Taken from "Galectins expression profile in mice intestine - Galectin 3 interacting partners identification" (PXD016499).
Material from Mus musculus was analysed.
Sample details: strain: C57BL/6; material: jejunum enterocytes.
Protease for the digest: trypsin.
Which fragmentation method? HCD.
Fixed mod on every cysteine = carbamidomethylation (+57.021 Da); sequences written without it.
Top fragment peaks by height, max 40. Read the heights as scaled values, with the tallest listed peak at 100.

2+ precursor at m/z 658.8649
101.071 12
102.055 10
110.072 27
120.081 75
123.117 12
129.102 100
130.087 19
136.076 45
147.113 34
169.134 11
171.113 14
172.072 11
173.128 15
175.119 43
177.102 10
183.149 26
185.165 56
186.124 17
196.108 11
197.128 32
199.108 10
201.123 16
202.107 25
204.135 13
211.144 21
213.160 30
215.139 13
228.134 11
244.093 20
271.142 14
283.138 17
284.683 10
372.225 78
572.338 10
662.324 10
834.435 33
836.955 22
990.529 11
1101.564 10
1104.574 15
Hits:
- VLNGVSFEVPAGK (99%)
Modified residues: none | Chemical formula: C60H97N15O18 | Calculated mass: 1315.7136 Da | Error: +1.2 ppm | Protein match: Iron-sulfur clusters transporter ABCB7, mitochondrial (Abcb7, Q61102) | Residues: 487-499 | Taxon: Mus musculus | Precursor neutral mass: 1315.715 Da | Residues whose order the peaks leave open: V1-L2, G4-V5, S6-V9, P10-A11
Interpreted peaks:
101.071 12 none
102.055 10 imm. E
110.072 27 none
120.081 75 imm. F
123.117 12 none
129.102 100 y1-H2O+
130.087 19 y1-NH3+
136.076 45 none
147.113 34 y1+
169.134 11 none
171.113 14 none
172.072 11 none
173.128 15 none
175.119 43 none
177.102 10 none
183.149 26 none
185.165 56 a2+
186.124 17 y2-H2O+
196.108 11 none
197.128 32 none
199.108 10 none
201.123 16 none
202.107 25 none
204.135 13 y2+
211.144 21 none
213.160 30 b2+
215.139 13 none
228.134 11 none
244.093 20 none
271.142 14 internal-NGV
283.138 17 none
284.683 10 none
372.225 78 y4+
572.338 10 none
662.324 10 none
834.435 33 y8+
836.955 22 none
990.529 11 y10+
1101.564 10 none
1104.574 15 y11+